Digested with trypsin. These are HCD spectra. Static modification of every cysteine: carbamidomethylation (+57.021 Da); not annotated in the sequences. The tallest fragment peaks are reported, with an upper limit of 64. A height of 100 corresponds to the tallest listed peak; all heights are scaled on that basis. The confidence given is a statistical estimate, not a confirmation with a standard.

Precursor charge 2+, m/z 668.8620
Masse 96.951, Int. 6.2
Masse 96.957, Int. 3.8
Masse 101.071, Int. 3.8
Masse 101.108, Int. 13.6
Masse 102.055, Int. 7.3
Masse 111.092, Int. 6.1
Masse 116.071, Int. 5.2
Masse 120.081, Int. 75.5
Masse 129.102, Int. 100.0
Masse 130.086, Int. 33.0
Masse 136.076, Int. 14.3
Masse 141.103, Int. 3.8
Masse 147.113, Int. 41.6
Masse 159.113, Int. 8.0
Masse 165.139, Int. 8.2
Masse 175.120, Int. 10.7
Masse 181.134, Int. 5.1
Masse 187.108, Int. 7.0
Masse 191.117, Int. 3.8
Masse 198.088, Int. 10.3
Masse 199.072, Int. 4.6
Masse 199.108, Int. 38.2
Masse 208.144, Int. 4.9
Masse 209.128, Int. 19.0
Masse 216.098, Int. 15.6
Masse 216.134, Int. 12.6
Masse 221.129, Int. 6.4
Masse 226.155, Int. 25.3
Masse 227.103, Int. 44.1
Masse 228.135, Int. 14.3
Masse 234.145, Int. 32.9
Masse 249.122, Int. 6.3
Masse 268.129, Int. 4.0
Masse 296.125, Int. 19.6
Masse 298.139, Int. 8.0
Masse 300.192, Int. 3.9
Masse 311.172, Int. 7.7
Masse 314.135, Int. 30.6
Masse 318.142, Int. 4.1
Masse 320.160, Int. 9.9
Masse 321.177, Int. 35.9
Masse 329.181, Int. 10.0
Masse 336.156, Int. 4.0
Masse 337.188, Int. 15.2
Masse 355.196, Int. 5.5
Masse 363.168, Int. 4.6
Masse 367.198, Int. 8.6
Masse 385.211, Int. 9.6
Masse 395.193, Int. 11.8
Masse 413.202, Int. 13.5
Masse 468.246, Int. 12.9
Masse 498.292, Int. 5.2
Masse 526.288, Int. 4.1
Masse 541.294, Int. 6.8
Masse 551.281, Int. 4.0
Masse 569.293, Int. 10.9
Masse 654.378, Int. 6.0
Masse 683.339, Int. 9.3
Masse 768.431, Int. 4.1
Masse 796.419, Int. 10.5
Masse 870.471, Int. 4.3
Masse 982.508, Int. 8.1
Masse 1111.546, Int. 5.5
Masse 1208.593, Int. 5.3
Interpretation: KPESVLNTFSSK
Est. probability: 0.99
Other possibilities: none found
PTMs: none
Formula: C59H97N15O20
Monoisotopic mass: 1335.7034 Da
Error: +4.5 ppm
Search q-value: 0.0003
Observed mass: 1335.709 Da
Explained peaks:
Masse 96.951, Int. 6.2 (?)
Masse 96.957, Int. 3.8 (?)
Masse 101.071, Int. 3.8 (?)
Masse 101.108, Int. 13.6 (a1)
Masse 102.055, Int. 7.3 (imm. E)
Masse 111.092, Int. 6.1 (?)
Masse 116.071, Int. 5.2 (?)
Masse 120.081, Int. 75.5 (imm. F)
Masse 129.102, Int. 100.0 (y1-H2O)
Masse 130.086, Int. 33.0 (y1-NH3)
Masse 136.076, Int. 14.3 (?)
Masse 141.103, Int. 3.8 (?)
Masse 147.113, Int. 41.6 (y1)
Masse 159.113, Int. 8.0 (internal-SV-CO)
Masse 165.139, Int. 8.2 (?)
Masse 175.120, Int. 10.7 (?)
Masse 181.134, Int. 5.1 (?)
Masse 187.108, Int. 7.0 (internal-SV)
Masse 191.117, Int. 3.8 (?)
Masse 198.088, Int. 10.3 (internal-NT-H2O)
Masse 199.072, Int. 4.6 (?)
Masse 199.108, Int. 38.2 (internal-PE-CO)
Masse 208.144, Int. 4.9 (b2-H2O)
Masse 209.128, Int. 19.0 (b2-NH3)
Masse 216.098, Int. 15.6 (internal-NT)
Masse 216.134, Int. 12.6 (y2-H2O)
Masse 221.129, Int. 6.4 (internal-TF-CO)
Masse 226.155, Int. 25.3 (b2)
Masse 227.103, Int. 44.1 (internal-PE)
Masse 228.135, Int. 14.3 (internal-LN)
Masse 234.145, Int. 32.9 (y2)
Masse 249.122, Int. 6.3 (internal-TF)
Masse 268.129, Int. 4.0 (?)
Masse 296.125, Int. 19.6 (internal-PES-H2O)
Masse 298.139, Int. 8.0 (?)
Masse 300.192, Int. 3.9 (internal-SVL)
Masse 311.172, Int. 7.7 (internal-LNT-H2O)
Masse 314.135, Int. 30.6 (internal-PES)
Masse 318.142, Int. 4.1 (internal-TFS-H2O)
Masse 320.160, Int. 9.9 (?)
Masse 321.177, Int. 35.9 (y3)
Masse 329.181, Int. 10.0 (internal-LNT)
Masse 336.156, Int. 4.0 (internal-TFS)
Masse 337.188, Int. 15.2 (b3-H2O)
Masse 355.196, Int. 5.5 (b3)
Masse 363.168, Int. 4.6 (internal-NTF)
Masse 367.198, Int. 8.6 (?)
Masse 385.211, Int. 9.6 (?)
Masse 395.193, Int. 11.8 (?)
Masse 413.202, Int. 13.5 (internal-PESV)
Masse 468.246, Int. 12.9 (y4)
Masse 498.292, Int. 5.2 (?)
Masse 526.288, Int. 4.1 (internal-PESVL)
Masse 541.294, Int. 6.8 (b5)
Masse 551.281, Int. 4.0 (y5-H2O)
Masse 569.293, Int. 10.9 (y5)
Masse 654.378, Int. 6.0 (b6)
Masse 683.339, Int. 9.3 (y6)
Masse 768.431, Int. 4.1 (b7)
Masse 796.419, Int. 10.5 (y7)
Masse 870.471, Int. 4.3 (?)
Masse 982.508, Int. 8.1 (y9)
Masse 1111.546, Int. 5.5 (y10)
Masse 1208.593, Int. 5.3 (y11)